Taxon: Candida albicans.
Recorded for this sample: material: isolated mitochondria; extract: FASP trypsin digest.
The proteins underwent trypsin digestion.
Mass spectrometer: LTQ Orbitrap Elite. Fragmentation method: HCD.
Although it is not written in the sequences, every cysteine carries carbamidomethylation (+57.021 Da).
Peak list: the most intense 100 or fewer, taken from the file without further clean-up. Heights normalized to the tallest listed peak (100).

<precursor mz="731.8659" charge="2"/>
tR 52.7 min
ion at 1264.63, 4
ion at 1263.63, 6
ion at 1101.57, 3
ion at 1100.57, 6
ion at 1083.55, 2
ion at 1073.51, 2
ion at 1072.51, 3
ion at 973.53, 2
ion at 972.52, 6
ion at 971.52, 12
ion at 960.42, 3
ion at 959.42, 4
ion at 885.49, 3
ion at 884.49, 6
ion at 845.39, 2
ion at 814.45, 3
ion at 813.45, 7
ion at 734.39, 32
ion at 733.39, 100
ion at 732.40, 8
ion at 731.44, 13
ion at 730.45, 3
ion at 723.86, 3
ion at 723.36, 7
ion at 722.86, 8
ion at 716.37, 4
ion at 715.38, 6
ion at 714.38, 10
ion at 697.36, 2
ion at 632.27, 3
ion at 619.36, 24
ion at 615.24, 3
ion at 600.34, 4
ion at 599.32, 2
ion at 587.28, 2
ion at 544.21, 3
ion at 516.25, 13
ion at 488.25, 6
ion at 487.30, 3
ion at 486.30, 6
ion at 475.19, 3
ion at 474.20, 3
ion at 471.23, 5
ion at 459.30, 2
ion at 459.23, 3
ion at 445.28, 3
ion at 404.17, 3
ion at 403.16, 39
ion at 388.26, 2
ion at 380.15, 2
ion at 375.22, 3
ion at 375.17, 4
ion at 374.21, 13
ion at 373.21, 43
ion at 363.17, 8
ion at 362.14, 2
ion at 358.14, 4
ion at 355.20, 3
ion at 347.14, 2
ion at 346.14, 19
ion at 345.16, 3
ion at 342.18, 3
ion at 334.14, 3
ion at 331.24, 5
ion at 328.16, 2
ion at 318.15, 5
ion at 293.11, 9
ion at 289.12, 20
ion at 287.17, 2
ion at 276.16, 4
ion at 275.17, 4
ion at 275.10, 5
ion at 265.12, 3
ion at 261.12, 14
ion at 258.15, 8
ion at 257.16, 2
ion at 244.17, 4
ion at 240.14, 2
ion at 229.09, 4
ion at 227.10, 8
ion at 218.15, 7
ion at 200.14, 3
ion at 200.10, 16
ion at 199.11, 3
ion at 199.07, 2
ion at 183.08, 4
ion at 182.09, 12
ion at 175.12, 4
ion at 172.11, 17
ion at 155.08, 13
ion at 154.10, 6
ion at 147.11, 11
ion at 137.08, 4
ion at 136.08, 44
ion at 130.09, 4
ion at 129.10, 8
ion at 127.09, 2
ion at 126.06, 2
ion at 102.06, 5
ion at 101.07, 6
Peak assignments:
- 147.11: y1
- 276.16: y2
- 373.21: y3
- 486.30: y4
- 600.34: y5
- 714.38: y6
- 813.45: y7
- 884.49: y8
- 971.52: y9
- 1100.57: y10
- 1263.63: y11
- 200.10: b2
- 363.17: b3
- 129.10: y1-H2O
- 130.09: y1-NH3
- 258.15: y2-H2O
- 355.20: y3-H2O
- 697.36: y6-NH3
- 182.09: b2-H2O
- 183.08: b2-NH3
- 345.16: b3-H2O
- 346.14: b3-NH3
- 474.20: b4-H2O
- 475.19: b4-NH3
- 632.27: b6-H2O
- 845.39: b8-H2O
- 959.42: b9-H2O
- 1072.51: b10-H2O
- 101.07: a1
- 172.11: a2
- 722.86: prec-H2O 2+
- 199.11: int(PE-CO)
- 227.10: int(PE)
- 229.09: int(NN)
- 265.12: int(YE-CO)
- 275.10: int(YE-H2O)
- 293.11: int(YE)
- 328.16: int(VNN)
- 342.18: int(NNL)
- 362.14: int(YES-H2O)
- 380.15: int(YES)
- 102.06: immonium E
- 136.08: immonium Y
- 137.08: immonium Y isotope
- 347.14: b3-NH3 isotope
- 374.21: y3 isotope
- 375.22: y3 2nd isotope
- 715.38: y6 isotope
- 723.36: prec-H2O 2+ isotope
- 723.86: prec-H2O 2+ 2nd isotope
- 814.45: y7 isotope
- 885.49: y8 isotope
- 960.42: b9-H2O isotope
- 972.52: y9 isotope
- 973.53: y9 2nd isotope
- 1073.51: b10-H2O isotope
- 1101.57: y10 isotope
- 1264.63: y11 isotope
Peptide call: QAYESAVNNLPEK
ID confidence: 0.99
Mods: none
Formula: C63H99N17O23
Monoisotopic mass: 1461.7100 Da
Backbone bonds with an ion: 11 of 12
Protein match: Phosphatidylinositol-3-phosphatase (SAC1, A0A1D8PEV5)
Location: 308-320
Species: Candida albicans